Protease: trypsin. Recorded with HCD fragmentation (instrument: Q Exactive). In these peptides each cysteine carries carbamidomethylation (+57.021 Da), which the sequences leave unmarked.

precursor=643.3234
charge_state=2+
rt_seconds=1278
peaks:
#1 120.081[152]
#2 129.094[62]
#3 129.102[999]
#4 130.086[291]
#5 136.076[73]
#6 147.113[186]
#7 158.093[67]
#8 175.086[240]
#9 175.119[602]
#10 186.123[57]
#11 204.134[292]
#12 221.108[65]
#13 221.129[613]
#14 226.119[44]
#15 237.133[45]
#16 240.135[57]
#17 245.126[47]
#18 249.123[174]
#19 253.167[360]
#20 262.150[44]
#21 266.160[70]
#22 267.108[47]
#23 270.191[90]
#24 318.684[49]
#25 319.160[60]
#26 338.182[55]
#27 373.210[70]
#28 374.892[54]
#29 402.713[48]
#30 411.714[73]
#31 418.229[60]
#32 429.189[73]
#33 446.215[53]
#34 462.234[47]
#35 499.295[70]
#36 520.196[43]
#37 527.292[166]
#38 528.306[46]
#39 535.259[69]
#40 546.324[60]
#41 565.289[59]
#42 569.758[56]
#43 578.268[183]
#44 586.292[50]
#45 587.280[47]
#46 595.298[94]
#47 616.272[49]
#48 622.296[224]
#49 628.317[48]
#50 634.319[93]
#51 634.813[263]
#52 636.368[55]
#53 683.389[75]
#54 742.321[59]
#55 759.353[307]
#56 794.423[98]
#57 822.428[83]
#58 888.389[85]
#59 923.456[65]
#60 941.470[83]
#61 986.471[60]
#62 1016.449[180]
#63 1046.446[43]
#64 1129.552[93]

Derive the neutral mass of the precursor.
Taking the proton mass 1.00728 off the m/z and then multiplying by 2 gives 1284.632 Da.

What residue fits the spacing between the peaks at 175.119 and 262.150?
The residue mass of serine (S) is 87.032, which matches the gap of 87.031.

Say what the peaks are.
158.093 (y1-NH3), 175.119 (y1), 245.126 (y2-NH3), 253.167 (b2-NH3), 262.150 (y2), 270.191 (b2), 402.713 (b7-H2O++), 411.714 (b7++), 446.215 (y3-H2O), 499.295 (a4), 527.292 (b4), 535.259 (y4), 578.268 (y9-NH3++), 622.296 (y5), 634.319 (precursor-H2O++), 634.813 (precursor-NH3++), 742.321 (y6-NH3), 759.353 (y6), 794.423 (a7), 822.428 (b7), 888.389 (y7), 1016.449 (y8)

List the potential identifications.
LRQEHSAW(ox)SR, 90%